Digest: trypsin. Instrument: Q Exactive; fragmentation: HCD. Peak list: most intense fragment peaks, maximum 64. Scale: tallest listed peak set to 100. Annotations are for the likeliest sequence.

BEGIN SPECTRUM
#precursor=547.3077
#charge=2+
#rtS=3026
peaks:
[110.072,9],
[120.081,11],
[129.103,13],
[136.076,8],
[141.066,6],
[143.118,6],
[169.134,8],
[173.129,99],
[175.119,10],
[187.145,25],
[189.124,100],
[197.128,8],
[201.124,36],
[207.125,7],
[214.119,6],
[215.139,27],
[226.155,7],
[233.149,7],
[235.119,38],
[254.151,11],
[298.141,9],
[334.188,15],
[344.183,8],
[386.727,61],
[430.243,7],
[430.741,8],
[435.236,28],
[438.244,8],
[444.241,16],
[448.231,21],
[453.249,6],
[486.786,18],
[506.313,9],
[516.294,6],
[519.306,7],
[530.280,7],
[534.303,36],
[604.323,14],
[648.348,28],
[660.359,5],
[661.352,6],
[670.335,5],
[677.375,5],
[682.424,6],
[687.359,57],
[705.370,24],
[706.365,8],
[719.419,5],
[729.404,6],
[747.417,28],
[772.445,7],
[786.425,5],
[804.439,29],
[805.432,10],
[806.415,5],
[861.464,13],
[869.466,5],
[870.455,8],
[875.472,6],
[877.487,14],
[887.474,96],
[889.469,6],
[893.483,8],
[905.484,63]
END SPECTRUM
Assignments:
* 110.072 = imm. H
* 173.129 = a2
* 187.145 = int(TI-CO)
* 189.124 = y2
* 197.128 = int(TI-H2O)
* 201.124 = b2
* 207.125 = int(PH-CO)
* 214.119 = int(VN)
* 215.139 = int(TI)
* 235.119 = int(PH)
* 334.188 = int(PHV)
* 435.236 = b4
* 438.244 = y9-H2O++
* 444.241 = b9-H2O++
* 448.231 = int(PHVN)
* 453.249 = b9++
* 506.313 = a5
* 516.294 = b5-H2O
* 534.303 = b5
* 604.323 = int(PHVNVG)
* 648.348 = b6
* 719.419 = a7
* 729.404 = b7-H2O
* 747.417 = b7
* 786.425 = b8-H2O
* 804.439 = b8
* 875.472 = y9-H2O
* 877.487 = a9
* 887.474 = b9-H2O
* 893.483 = y9
* 905.484 = b9
Rank 1: SLPHVNVGTIG (secure, 99%)
Calculated mass: 1092.5928 Da; Bond coverage: 7 of 10; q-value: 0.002; Termini: one end was not made by the enzyme; Order not shown by the fragments: S1-L2, P3-H4, I10-G11